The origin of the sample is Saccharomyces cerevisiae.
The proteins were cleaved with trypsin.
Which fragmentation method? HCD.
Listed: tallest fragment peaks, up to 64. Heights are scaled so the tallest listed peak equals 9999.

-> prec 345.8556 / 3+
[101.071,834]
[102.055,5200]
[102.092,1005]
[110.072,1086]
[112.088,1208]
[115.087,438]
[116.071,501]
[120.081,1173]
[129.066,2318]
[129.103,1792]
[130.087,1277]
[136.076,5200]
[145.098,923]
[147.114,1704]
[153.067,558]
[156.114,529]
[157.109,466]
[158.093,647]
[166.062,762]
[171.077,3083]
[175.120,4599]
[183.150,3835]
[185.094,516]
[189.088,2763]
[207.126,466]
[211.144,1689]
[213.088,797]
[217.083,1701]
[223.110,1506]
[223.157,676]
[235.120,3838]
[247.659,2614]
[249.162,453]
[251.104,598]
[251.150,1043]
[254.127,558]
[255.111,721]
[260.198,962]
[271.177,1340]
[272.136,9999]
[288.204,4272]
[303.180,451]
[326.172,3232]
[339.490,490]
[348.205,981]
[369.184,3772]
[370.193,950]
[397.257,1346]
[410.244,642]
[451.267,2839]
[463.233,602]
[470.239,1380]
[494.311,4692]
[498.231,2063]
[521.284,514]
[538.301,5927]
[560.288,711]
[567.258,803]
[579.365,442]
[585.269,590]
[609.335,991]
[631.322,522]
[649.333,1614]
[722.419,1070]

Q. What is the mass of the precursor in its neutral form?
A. 1034.545 Da, from (m/z − 1.00728) × 3.

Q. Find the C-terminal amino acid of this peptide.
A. Lysine, written K.

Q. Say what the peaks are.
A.
147.114: y1
260.198: y2
397.257: y3
494.311: y4
247.659: y4^2
609.335: y5
722.419: y6
410.244: y7^2
217.083: b2
129.103: y1-H2O
130.087: y1-NH3
189.088: a2
110.072: immonium H

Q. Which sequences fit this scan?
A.
* TDPLDPHIK (confidence 0.99)

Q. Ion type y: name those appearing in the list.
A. y1, y2, y3, y4, y5, y6 and y7.

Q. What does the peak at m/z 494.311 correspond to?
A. The annotation at m/z 494.311 is y4, which stands for the last 4 residues (PHIK), charge 1+.

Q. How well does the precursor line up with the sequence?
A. Calculated m/z: 345.8538; error: +5.1 ppm.

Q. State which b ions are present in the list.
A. b2.